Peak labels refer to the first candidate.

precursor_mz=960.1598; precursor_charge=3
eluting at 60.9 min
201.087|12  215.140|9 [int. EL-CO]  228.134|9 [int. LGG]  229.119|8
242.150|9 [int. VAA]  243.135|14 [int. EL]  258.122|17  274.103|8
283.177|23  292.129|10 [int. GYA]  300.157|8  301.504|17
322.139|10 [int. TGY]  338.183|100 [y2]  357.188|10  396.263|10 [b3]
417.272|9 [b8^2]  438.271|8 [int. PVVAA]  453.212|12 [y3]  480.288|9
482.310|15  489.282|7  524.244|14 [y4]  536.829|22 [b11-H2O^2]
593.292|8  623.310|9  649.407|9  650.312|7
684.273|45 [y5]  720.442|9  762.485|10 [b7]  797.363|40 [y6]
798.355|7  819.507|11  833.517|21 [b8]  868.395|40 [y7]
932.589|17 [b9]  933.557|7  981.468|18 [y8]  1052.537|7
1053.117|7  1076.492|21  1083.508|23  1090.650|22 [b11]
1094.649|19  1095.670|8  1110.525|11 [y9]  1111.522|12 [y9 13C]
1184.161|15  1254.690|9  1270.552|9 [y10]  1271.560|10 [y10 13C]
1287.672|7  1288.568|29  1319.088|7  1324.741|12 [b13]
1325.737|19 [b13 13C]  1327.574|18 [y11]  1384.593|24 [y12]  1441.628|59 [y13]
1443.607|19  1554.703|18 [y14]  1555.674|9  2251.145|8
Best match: [Carbamidomethyl]-IPKPVVAAVTGYALGGGC[Carbamidomethyl]ELALC[Carbamidomethyl]ADYR
How sure: uncertain, 55%
Alternatives: IPK[Carbamidomethyl]PVVAAVTGYALGGGC[Carbamidomethyl]ELALC[Carbamidomethyl]ADYR [outside chance, 15%]
Too few site-determining ions to place the modification firmly.

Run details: Sample species: Streptomyces peucetius subsp. caesius. Peptides were produced with trypsin as the protease. Mass spectrometer Q Exactive HF, fragmentation HCD.